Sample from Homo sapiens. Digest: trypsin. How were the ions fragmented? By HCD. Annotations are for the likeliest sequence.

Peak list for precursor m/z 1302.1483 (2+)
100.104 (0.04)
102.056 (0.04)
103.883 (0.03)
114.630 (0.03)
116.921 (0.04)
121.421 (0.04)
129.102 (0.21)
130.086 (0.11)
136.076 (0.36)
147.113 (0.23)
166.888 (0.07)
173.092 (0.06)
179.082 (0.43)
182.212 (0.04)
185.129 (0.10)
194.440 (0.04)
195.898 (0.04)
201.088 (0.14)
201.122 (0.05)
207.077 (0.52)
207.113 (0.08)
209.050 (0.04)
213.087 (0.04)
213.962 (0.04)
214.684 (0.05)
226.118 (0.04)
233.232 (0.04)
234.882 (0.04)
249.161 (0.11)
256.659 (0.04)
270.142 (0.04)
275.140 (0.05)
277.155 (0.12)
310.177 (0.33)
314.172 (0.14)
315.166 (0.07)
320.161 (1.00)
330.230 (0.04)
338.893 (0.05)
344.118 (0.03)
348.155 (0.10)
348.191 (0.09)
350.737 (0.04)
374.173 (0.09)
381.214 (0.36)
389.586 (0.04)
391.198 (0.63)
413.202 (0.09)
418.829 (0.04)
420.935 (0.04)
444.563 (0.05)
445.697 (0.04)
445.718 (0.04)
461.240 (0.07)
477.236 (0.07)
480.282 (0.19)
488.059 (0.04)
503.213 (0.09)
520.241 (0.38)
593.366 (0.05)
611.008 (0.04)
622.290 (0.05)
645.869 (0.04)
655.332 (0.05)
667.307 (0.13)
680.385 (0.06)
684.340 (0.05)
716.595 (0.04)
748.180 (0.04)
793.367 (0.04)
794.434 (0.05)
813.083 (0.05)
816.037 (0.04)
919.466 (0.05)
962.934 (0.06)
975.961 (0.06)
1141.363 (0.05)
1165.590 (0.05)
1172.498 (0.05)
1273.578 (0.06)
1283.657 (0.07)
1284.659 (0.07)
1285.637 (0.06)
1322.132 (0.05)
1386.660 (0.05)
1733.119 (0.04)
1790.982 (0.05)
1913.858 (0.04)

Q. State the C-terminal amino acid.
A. K (lysine).

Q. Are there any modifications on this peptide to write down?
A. Yes, record carbamylation on the N-terminus.

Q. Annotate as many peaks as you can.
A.
  147.11 y(1)
  310.18 y(2)
  381.21 y(3)
  480.28 y(4)
  593.37 y(5)
  794.43 y(7)
  207.08 b(1)
  320.16 b(2)
  391.20 b(3)
  520.24 b(4)
  667.31 b(5)
  129.10 y(1)-18
  130.09 y(1)-17
  179.08 a(1)
  173.09 int(AT)
  185.13 int(LA)
  201.09 int(AE)
  201.12 int(SL)
  314.17 int(LAE)
  315.17 int(NSL)
  348.16 int(AEF)
  461.24 int(LAEF)
  102.06 immonium E
  136.08 immonium Y

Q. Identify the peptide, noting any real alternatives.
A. [+43.0058]-YLAEFATGNDRKEAAENSLVAYK [99%]

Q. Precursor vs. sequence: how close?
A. The calculated m/z comes out at 1302.1404, for an error of +6.0 ppm.